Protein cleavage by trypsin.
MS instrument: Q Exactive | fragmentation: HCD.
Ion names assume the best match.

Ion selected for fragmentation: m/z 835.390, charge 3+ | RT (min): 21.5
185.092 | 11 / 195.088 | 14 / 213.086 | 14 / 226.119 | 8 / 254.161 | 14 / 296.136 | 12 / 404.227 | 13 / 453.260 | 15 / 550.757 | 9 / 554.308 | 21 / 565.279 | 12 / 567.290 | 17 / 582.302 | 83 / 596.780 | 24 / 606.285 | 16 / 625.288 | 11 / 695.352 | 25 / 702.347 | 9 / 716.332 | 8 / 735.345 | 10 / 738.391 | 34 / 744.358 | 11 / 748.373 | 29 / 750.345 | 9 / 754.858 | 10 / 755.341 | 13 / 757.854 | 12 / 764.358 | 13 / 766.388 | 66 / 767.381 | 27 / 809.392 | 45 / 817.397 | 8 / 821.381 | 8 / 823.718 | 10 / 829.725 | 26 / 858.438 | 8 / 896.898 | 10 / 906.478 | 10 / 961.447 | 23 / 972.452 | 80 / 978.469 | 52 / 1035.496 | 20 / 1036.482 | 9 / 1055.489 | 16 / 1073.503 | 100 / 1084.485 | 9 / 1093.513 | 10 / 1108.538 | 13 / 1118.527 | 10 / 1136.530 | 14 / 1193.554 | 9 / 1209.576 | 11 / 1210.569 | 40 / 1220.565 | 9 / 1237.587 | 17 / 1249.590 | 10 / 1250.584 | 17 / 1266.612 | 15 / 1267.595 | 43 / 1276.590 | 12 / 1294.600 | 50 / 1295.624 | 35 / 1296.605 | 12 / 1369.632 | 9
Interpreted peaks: y3 404.23; y4 567.29; y5 695.35; y6 809.39; y7 972.45; y8 1073.50; y9 1210.57; y10 1267.60; y12(2+) 735.35; y14(2+) 821.38; b2 254.16; b5 453.26; b6 582.30; b8 766.39; b10 978.47; b11 1035.50; b12 1136.53; b13 1237.59; b14 1294.60; b15(2+) 716.33; y8-H2O 1055.49; y9-NH3 1193.55; y9-H2O(2+) 596.78; y10-H2O 1249.59; y10-H2O(2+) 625.29; y13-H2O(2+) 754.86; y13-NH3(2+) 755.34; b6-NH3 565.28; b8-H2O 748.37; b10-NH3 961.45; b12-H2O 1118.53; b13-NH3 1220.57; b14-H2O 1276.59; b16-H2O(2+) 757.85; b18-NH3(2+) 896.90; a6 554.31; a8 738.39; a12 1108.54; a14 1266.61; precursor-NH3(3+) 829.73; int. PS 185.09; int. GH 195.09; int. PD 213.09; int. PGA 226.12; int. TGH 296.14
Best candidate: RPGAAEPSPDGTTGHTYNQYTQR, probability 99%
Formula: C105H158N34O38; Calculated monoisotopic mass: 2503.1476 Da; Intensity explained: 82%; Bond coverage: 16 of 22; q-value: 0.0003